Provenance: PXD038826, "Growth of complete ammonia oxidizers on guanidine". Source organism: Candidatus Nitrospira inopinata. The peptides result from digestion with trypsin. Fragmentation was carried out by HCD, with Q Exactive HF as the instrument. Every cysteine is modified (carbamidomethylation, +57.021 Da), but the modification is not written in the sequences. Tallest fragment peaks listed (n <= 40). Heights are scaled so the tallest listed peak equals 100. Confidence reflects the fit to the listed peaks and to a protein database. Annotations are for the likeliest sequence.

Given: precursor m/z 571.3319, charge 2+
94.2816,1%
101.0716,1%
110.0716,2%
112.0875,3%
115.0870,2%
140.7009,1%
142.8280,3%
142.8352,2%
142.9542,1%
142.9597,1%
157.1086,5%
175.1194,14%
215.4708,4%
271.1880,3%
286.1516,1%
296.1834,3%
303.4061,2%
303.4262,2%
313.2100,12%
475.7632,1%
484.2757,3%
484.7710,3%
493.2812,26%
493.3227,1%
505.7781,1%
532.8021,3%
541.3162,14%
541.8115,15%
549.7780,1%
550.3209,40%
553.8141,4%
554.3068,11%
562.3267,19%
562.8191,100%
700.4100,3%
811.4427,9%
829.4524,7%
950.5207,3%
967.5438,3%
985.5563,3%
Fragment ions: 175.1194 y1, 700.4100 y7, 829.4524 y8, 985.5563 y9, 493.2812 y9 2+, 313.2100 b2, 967.5438 b9, 484.2757 b9 2+, 157.1086 y1-H2O, 286.1516 y2-NH3, 811.4427 y8-H2O, 484.7710 y9-NH3 2+, 296.1834 b2-NH3, 950.5207 b9-NH3, 475.7632 b9-NH3 2+, 562.3267 prec-H2O 2+, 562.8191 prec-NH3 2+, 101.0716 immonium Q, 112.0875 immonium R-NH3
Match: RREAAIAAQR
Estimated confidence: 0.90
Molecular formula: C46H84N20O14
Monoisotopic mass: 1140.6476 Da
Precursor error: +1.5 ppm
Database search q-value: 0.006
Residues whose order the peaks leave open: A4-Q9